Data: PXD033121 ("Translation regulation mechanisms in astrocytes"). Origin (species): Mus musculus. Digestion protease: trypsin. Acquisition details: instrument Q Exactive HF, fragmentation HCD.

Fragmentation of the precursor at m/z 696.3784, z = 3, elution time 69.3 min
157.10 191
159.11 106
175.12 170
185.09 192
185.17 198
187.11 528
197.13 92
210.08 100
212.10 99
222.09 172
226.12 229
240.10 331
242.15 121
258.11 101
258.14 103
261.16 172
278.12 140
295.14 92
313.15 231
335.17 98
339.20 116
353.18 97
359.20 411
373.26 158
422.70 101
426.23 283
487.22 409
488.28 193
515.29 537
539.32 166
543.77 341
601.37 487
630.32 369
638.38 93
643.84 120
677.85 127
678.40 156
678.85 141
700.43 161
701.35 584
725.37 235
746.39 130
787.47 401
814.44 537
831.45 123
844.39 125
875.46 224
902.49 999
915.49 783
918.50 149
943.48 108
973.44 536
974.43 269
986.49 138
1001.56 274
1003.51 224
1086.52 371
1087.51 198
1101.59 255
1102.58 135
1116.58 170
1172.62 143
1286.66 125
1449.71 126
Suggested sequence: SPQLLVYNAK[+58.0055]TLADGVPSR
Chance of being right: 0.75
Interpreted peaks: 915.49 b8 | 701.35 y7 | 515.29 y5 | 814.44 y8 | 359.20 y3 | 630.32 y6 | 426.23 b4 | 1101.59 y10 | 725.37 y13^2 | 313.15 b3 | 185.09 b2 | 157.10 a2 | 175.12 y1 | 539.32 b5 | 1172.62 b10 | 1449.71 y13 | 1286.66 y12 | 831.45 y15^2 | 643.84 y12^2 | 339.20 int. PQL | 638.38 b6 | 295.14 b3-H2O